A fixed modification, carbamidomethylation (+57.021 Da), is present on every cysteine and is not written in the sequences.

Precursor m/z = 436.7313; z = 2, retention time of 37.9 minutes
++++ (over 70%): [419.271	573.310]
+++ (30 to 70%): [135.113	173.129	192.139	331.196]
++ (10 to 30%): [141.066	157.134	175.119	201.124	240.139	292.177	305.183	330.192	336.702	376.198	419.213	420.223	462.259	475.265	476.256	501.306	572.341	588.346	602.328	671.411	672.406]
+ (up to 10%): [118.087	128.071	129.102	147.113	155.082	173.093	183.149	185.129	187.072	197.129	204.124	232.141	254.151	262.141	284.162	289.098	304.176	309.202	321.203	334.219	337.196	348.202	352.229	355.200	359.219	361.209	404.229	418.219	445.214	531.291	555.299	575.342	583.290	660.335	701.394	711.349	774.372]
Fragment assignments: y1 147.113, y4 476.256, y5 573.310, b2 185.129, y1-H2O 129.102, y5-H2O 555.299, a2 157.134
Candidate sequences: {"LADPPMTK": "98%"}
Modified residues: none
Formula: C38H65N9O12S
Monoisotopic mass: 871.4473 Da
Error: +0.8 ppm
Explained intensity: 16%
Protein: Probable cell division protein WhiA (whiA, P9WF45)
Species: Mycobacterium tuberculosis
Precursor neutral mass: 871.448 Da
Order taken from the database: L1-A2, P5-T7
Apparently also in the isolation window: TVVAPVSAK (2+), giving b2 201.124, y3 305.183, y5 501.306, y6 572.341, y7 671.411

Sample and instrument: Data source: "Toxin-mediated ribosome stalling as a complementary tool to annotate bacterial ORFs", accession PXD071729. The sample comes from Mycobacterium tuberculosis H37Rv. Enzyme: trypsin. For these measurements the instrument was Orbitrap Eclipse.